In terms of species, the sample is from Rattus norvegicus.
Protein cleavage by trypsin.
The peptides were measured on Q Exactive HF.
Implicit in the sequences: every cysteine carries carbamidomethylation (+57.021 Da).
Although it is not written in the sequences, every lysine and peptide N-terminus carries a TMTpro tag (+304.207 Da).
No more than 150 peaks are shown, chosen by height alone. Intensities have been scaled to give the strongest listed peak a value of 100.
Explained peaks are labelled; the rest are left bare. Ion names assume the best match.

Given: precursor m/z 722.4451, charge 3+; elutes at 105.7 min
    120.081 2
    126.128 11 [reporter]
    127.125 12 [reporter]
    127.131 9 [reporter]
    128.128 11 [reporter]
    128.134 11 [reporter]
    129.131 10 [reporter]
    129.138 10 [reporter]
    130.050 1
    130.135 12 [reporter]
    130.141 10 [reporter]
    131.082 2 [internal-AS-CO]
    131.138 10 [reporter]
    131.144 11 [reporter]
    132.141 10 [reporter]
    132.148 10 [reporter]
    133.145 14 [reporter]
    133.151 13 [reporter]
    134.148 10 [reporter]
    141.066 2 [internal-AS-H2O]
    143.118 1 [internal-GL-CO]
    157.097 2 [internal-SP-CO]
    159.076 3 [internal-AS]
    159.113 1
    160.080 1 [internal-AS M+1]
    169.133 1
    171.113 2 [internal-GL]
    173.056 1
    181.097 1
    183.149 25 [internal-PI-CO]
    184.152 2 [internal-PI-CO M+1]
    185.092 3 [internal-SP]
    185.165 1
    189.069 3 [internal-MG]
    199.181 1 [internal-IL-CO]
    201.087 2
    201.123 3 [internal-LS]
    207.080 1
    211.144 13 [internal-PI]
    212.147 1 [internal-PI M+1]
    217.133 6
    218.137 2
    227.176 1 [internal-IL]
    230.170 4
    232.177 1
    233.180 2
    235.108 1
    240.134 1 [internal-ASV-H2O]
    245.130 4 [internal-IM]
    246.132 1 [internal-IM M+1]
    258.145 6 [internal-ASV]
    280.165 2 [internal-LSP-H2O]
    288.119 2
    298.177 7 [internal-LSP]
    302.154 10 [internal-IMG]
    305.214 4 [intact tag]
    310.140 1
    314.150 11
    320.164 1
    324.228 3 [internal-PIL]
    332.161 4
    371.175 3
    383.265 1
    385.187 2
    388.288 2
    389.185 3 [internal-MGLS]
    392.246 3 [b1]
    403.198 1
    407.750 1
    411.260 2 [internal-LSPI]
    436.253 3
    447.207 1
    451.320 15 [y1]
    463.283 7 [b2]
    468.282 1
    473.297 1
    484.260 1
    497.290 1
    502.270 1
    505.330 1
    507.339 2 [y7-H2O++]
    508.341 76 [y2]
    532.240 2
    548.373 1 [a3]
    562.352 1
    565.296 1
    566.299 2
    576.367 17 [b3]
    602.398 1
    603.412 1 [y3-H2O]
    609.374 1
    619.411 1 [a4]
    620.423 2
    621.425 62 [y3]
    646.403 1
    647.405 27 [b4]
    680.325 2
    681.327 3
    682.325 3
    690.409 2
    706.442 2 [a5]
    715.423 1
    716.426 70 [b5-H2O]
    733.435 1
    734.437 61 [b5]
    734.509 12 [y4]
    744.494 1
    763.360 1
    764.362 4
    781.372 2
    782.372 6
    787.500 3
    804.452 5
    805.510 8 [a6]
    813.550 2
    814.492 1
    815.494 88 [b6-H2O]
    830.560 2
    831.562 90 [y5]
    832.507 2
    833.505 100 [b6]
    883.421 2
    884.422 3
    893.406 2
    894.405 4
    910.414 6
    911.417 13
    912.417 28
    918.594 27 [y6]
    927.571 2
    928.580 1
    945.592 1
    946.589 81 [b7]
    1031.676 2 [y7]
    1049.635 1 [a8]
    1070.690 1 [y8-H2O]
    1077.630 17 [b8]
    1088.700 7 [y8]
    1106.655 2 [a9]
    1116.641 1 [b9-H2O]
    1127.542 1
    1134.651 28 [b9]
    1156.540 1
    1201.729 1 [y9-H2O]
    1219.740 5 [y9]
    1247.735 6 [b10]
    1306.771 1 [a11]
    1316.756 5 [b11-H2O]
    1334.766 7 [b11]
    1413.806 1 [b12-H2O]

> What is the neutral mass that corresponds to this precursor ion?
M = (m/z − 1.00728) × 3 = 2164.313 Da.

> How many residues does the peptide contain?
A total of 16 residues.

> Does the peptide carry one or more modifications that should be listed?
Nope.

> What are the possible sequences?
SALASVIMGLSPILGK, probability 99%

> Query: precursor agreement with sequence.
Using the theoretical m/z of 722.4456, one obtains an error of -0.7 ppm.